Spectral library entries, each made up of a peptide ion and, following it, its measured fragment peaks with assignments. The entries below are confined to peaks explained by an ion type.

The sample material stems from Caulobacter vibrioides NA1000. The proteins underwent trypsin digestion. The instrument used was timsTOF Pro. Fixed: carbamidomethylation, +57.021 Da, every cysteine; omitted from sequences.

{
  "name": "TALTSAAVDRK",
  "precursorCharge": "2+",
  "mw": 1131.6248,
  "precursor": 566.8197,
  "mzs": [268.165, 286.140, 286.176, 303.212, 331.162, 369.214, 373.710, 387.224, 415.232, 418.239, 456.247, 471.773, 474.255, 527.280, 545.296, 571.313, 588.345, 598.322, 616.329, 641.366, 642.356, 659.382, 728.402, 746.414, 829.456, 847.462, 942.539, 960.547, 1013.579, 1031.586, 1132.632],
  "intensities": [2, 2, 11, 8, 2, 3, 4, 8, 2, 8, 4, 2, 2, 5, 2, 3, 39, 1, 3, 3, 3, 37, 6, 84, 6, 100, 11, 47, 5, 9, 62],
  "assignment": ["b3-H2O", "int(AVD)", "b3", "y2", "int(TSAA)", "b4-H2O", "y7 2+", "b4", "y8-H2O 2+", "y3", "b5-H2O", "y9-H2O 2+", "b5", "b6-H2O", "b6", "y5-NH3", "y5", "b7-H2O", "b7", "y6-H2O", "y6-NH3", "y6", "y7-H2O", "y7", "y8-H2O", "y8", "y9-H2O", "y9", "y10-H2O", "y10", "p"]
}
Confidence in the match: 0.99

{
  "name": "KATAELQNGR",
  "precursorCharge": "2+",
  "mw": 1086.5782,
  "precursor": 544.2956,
  "mzs": [301.185, 344.227, 346.180, 372.223, 457.217, 473.273, 474.242, 501.269, 535.285, 587.325, 614.349, 698.355, 716.370, 742.409, 787.402, 870.441, 888.451, 941.476, 959.488, 1087.585],
  "intensities": [1, 2, 2, 1, 1, 1, 4, 2, 10, 10, 1, 1, 10, 2, 11, 2, 25, 1, 15, 100],
  "assignment": ["b3", "a4", "y3", "b4", "y4-NH3", "a5", "y4", "b5", "p-H2O 2+", "y5", "b6", "y6-H2O", "y6", "b7", "y7", "y8-H2O", "y8", "y9-H2O", "y9", "p"]
}
Confidence in the match: 0.99

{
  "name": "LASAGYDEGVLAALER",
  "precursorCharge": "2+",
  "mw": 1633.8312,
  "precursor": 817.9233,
  "mzs": [254.150, 272.158, 287.131, 304.159, 325.184, 343.196, 379.162, 382.202, 400.216, 417.244, 488.282, 535.282, 545.269, 559.318, 563.281, 672.399, 678.304, 716.854, 717.346, 771.469, 807.349, 811.467, 828.496, 864.364, 935.447, 939.523, 945.431, 957.535, 963.441, 1072.568, 1235.630, 1292.655, 1363.692, 1450.716, 1521.755, 1634.834],
  "intensities": [8, 12, 4, 12, 9, 10, 4, 5, 9, 15, 27, 22, 8, 31, 10, 56, 16, 4, 2, 17, 12, 2, 41, 3, 3, 3, 3, 31, 9, 44, 7, 17, 6, 30, 7, 100],
  "assignment": ["b3-H2O", "b3", "y2-NH3", "y2", "b4-H2O", "b4", "int(SAGY)", "b5-H2O", "b5", "y3", "y4", "a6", "b6-H2O", "y5", "b6", "y6", "b7", "y14-H2O 2+", "y14-NH3 2+", "y7", "b8", "y8-NH3", "y8", "b9", "a10", "y9-H2O", "b10-H2O", "y9", "b10", "y10", "y11", "y12", "y13", "y14", "y15", "p"]
}
Confidence in the match: 0.99

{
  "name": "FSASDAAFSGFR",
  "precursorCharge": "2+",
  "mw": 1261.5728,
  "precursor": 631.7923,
  "mzs": [207.113, 217.097, 235.105, 274.100, 288.133, 322.186, 361.135, 362.183, 375.165, 379.207, 393.174, 448.231, 449.210, 466.239, 470.217, 479.224, 490.191, 508.203, 549.256, 549.757, 561.227, 579.243, 596.280, 613.307, 650.277, 667.321, 684.346, 737.372, 755.381, 852.390, 853.382, 870.412, 939.429, 957.441, 1010.462, 1028.476, 1097.493, 1115.510],
  "intensities": [8, 17, 10, 9, 25, 2, 3, 3, 10, 12, 11, 3, 4, 43, 2, 2, 6, 9, 5, 6, 7, 8, 6, 100, 10, 2, 94, 3, 96, 6, 5, 59, 10, 81, 4, 92, 8, 33],
  "assignment": ["a2", "b2-H2O", "b2", "int(ASD)", "b3-H2O", "y2", "int(SASD)", "y3-NH3", "b4-H2O", "y3", "b4", "y4-H2O", "y4-NH3", "y4", "y9-H2O 2+", "y9 2+", "b5-H2O", "b5", "y11-H2O 2+", "y11-H2O 2+ 13C", "b6-H2O", "b6", "y5-NH3", "y5", "b7", "y6-NH3", "y6", "y7-H2O", "y7", "y8-H2O", "y8-NH3", "y8", "y9-H2O", "y9", "y10-H2O", "y10", "y11-H2O", "y11"]
}
Confidence in the match: 0.99

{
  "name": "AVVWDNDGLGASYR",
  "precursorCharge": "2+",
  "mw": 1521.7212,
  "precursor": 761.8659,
  "mzs": [270.179, 286.157, 302.115, 321.153, 338.177, 401.181, 425.213, 428.263, 456.258, 496.249, 534.244, 553.269, 571.287, 618.275, 666.358, 723.378, 772.363, 783.329, 800.354, 838.408, 857.378, 935.414, 952.446, 1050.438, 1067.470, 1236.530, 1253.554, 1335.610, 1352.625],
  "intensities": [18, 5, 4, 2, 3, 11, 25, 10, 12, 19, 4, 70, 11, 6, 12, 31, 3, 11, 6, 21, 2, 3, 38, 5, 65, 22, 100, 11, 46],
  "assignment": ["b3", "int(VW)", "int(WD)", "y2-NH3", "y2", "int(VWD)", "y3", "a4", "b4", "y4", "y10 2+", "y5", "b5", "y11-H2O 2+", "y6", "y7", "a7", "b7-NH3", "b7", "y8", "b8", "y9-NH3", "y9", "y10-NH3", "y10", "y11-NH3", "y11", "y12-NH3", "y12"]
}
Confidence in the match: 0.99